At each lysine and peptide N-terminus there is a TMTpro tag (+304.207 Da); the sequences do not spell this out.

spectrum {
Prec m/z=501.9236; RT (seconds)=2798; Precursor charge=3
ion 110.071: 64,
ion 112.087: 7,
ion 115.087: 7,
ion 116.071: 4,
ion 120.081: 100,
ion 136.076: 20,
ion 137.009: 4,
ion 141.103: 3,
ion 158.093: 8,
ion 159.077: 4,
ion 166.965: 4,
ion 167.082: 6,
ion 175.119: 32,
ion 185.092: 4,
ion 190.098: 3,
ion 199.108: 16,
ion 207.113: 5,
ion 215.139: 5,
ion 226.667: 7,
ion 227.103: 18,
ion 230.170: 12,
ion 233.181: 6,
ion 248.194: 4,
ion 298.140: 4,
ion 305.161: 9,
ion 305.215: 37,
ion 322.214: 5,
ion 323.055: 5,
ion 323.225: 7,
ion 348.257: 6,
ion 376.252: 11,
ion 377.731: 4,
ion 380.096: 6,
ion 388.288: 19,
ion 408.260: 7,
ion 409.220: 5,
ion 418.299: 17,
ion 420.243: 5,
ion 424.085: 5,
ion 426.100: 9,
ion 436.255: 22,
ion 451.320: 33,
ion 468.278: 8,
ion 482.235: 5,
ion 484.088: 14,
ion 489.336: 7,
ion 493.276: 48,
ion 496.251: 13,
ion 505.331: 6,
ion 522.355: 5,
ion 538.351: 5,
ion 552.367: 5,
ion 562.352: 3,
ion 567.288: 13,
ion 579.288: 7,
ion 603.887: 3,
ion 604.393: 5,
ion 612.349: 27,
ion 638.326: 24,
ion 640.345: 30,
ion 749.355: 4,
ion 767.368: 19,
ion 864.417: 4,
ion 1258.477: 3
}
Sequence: MGFPEAASSFR
Confidence in the match: near certain, 99%
PTMs: only the fixed ones
Intensity explained: 55%
Bonds covered: 9 of 10
Organism: Homo sapiens
Neutral mass: 1502.749 Da
Residues whose order the peaks leave open: S9-F10
Fragment ions: 175.12: y1; 409.22: y3; 496.25: y4; 567.29: y5; 638.33: y6; 767.37: y7; 864.42: y8; 436.26: b1; 493.28: b2; 640.35: b3; 158.09: y1-NH3; 305.16: y2-NH3; 749.36: y7-H2O; 408.26: a1; 612.35: a3; 159.08: internal AS; 199.11: internal PE-CO; 227.10: internal PE; 298.14: internal PEA; 112.09: immonium R-NH3; 120.08: immonium F; 305.22: whole tag

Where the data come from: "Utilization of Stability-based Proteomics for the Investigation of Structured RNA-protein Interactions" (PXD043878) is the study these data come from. Organism: Homo sapiens. Experimental condition: strain: LNCaP; material: nuclear lysate. The protein sample was treated with trypsin for digestion. The spectra come from Orbitrap Exploris 480, and fragmentation was by HCD.